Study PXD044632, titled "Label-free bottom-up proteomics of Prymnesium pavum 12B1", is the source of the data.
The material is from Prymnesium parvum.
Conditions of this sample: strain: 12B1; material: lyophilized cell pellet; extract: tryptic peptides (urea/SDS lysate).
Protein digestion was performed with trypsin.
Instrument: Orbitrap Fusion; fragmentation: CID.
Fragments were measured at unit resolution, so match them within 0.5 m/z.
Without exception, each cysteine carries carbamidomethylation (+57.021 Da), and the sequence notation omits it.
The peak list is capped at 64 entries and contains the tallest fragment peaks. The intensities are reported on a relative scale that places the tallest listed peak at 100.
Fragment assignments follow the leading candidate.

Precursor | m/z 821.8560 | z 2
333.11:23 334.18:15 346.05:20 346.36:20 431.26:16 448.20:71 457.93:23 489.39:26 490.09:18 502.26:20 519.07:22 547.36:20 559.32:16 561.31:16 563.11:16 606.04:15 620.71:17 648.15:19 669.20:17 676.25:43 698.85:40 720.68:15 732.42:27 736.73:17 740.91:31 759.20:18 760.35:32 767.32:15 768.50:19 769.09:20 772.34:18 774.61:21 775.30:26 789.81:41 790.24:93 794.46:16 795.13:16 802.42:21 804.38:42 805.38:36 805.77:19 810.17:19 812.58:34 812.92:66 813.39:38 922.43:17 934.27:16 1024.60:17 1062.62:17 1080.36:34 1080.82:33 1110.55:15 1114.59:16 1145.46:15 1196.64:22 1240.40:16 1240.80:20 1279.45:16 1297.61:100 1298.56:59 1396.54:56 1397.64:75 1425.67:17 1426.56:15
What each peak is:
y3	333.11
b3	346.05
y4	448.20
y5	561.31
b5	563.11
y11++	620.71
y6	676.25
y13++	698.85
y14++	772.34
b8-H2O	802.42
precursor-H2O++	812.92
y8	922.43
y10	1080.36
y11	1240.40
y12-H2O	1279.45
y12	1297.61
y12 isotope	1298.56
y13	1396.54
b13	1425.67
b13 isotope	1426.56
Match: VM[Oxidation]VGCGTVM[Oxidation]DIDDAK
Probability correct: 0.99
Mods: oxidation on M2 and oxidation on M9; Elemental formula: C65H111N17O26S3; Source protein: 2-dehydro-3-deoxy-phosphogluconate aldolase (AB1Y20_006715, A0AB34IZ31); Location: 95-109; Organism: Prymnesium parvum; Precursor neutral mass: 1641.697 Da